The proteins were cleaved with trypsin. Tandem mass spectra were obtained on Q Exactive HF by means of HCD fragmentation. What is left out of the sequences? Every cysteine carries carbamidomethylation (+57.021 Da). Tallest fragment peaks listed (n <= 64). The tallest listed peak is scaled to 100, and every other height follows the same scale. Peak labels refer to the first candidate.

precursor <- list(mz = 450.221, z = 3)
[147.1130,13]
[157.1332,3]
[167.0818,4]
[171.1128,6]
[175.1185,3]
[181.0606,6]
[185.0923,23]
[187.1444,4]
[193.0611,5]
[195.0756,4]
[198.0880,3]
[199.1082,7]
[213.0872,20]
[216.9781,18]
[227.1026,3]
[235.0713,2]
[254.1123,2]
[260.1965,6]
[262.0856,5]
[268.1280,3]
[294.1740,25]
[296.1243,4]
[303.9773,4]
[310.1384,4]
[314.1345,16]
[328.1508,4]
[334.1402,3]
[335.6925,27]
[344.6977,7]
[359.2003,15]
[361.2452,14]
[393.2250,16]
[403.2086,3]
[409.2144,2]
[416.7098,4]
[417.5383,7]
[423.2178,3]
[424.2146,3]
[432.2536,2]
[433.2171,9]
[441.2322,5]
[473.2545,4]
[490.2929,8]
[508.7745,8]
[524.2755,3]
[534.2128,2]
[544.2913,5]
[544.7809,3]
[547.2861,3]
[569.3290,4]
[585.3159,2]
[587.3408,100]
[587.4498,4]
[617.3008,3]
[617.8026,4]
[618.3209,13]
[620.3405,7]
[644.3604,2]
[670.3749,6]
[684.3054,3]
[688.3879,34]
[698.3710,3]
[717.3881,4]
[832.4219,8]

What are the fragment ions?
147.11 = y1; 198.09 = b2-64; 262.09 = b2; 359.20 = y6^2+; 416.71 = y7^2+; 432.25 = y3; 473.25 = y8^2+; 508.77 = y9^2+; 544.29 = y10^2+; 547.29 = y4; 617.80 = y11^2+; 618.32 = y5; 717.39 = y6; 832.42 = y7

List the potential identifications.
NM(+15.99)AAIDVADREK
Confidence: 99%
Alternatives: -

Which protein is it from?
CDP-diacylglycerol--inositol 3-phosphatidyltransferase (cdipt, Q6NYP5), residues 196 to 207.

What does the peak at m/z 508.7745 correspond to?
Peak m/z 508.7745 -> y9^2+: the last 9 residues (AIDVADREK), charge 2+.